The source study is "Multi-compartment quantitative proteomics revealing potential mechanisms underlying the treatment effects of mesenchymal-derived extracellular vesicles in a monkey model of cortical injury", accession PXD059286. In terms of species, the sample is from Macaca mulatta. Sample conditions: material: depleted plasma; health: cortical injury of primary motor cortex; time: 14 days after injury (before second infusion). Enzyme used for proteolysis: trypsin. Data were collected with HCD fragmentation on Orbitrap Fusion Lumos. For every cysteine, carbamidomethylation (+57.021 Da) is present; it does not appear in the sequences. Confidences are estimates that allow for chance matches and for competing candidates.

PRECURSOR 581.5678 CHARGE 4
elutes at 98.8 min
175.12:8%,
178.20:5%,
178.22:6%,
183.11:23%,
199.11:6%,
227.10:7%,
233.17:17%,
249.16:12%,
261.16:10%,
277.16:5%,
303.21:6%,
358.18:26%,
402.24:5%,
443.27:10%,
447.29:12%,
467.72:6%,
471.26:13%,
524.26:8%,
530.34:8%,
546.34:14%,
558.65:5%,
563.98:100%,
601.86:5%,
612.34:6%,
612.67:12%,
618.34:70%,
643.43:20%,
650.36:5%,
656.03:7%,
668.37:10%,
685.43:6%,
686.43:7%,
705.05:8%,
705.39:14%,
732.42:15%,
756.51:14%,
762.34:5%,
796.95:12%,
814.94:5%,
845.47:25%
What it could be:
#1 [-17.0265]-QVFLYPEKDEPTHILNIKR | 99%
PTMs: cyclisation to pyroglutamate on the N-terminus | Calculated mass: 2322.2372 Da | Bond coverage: 13 of 18 | Stretches of unproven order: Q1-V2, D9-E10, P11-T12, N16-K18
Annotation:
175.12:8% (y(1)),
178.20:5% (unknown),
178.22:6% (unknown),
183.11:23% (a(2)),
199.11:6% (int(PT)),
227.10:7% (int(PE)),
233.17:17% (int(FL-CO)),
249.16:12% (int(LY-CO)),
261.16:10% (int(FL)),
277.16:5% (int(LY)),
303.21:6% (unknown),
358.18:26% (b(3)),
402.24:5% (unknown),
443.27:10% (a(4)),
447.29:12% (y(7)++),
467.72:6% (unknown),
471.26:13% (b(4)),
524.26:8% (unknown),
530.34:8% (y(4)),
546.34:14% (y(9)++),
558.65:5% (unknown),
563.98:100% (y(14)+++),
601.86:5% (y(10)-H2O++),
612.34:6% (unknown),
612.67:12% (unknown),
618.34:70% (y(15)+++),
643.43:20% (y(5)),
650.36:5% (unknown),
656.03:7% (y(16)+++),
668.37:10% (y(11)++),
685.43:6% (unknown),
686.43:7% (unknown),
705.05:8% (y(17)+++),
705.39:14% (y(17)+++ M+1),
732.42:15% (y(12)++),
756.51:14% (y(6)),
762.34:5% (unknown),
796.95:12% (y(13)++),
814.94:5% (unknown),
845.47:25% (y(14)++)